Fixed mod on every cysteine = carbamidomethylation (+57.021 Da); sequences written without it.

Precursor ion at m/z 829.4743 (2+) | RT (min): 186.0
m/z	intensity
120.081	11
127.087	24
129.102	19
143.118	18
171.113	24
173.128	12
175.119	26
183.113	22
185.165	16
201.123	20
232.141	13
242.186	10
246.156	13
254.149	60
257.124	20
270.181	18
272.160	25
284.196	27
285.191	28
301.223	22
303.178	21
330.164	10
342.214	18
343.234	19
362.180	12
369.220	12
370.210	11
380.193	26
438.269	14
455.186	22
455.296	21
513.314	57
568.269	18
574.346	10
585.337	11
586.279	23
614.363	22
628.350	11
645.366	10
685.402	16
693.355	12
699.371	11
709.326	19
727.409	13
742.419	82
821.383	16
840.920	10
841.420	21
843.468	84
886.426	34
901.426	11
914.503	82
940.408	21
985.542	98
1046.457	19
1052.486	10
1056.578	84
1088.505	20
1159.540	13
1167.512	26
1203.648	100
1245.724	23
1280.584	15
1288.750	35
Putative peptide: AVLK(carb)FAAATGATPIAGR
Probability correct: 0.60
Next best: (carb)-AVLKFAAATGATPIAGR [0.40]
Measured neutral mass: 1656.934 Da
Fragment matches (first sequence):
imm(F)	120.081
a2+	143.118
b2+	171.113
y1+	175.119
y2+	232.141
b3+	284.196
int(LK(carb))	285.191
y3+	303.178
b4-NH3+	438.269
b4+	455.296
y5+	513.314
b5-NH3+	585.337
y6+	614.363
y7+	685.402
b7-NH3+	727.409
y8+	742.419
y9+	843.468
y10+	914.503
y11+	985.542
y12+	1056.578
y13+	1203.648

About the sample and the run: In terms of species, the sample is from Homo sapiens. Sample conditions: strain: LoVo. enzyme=trypsin. Precursors were fragmented using HCD.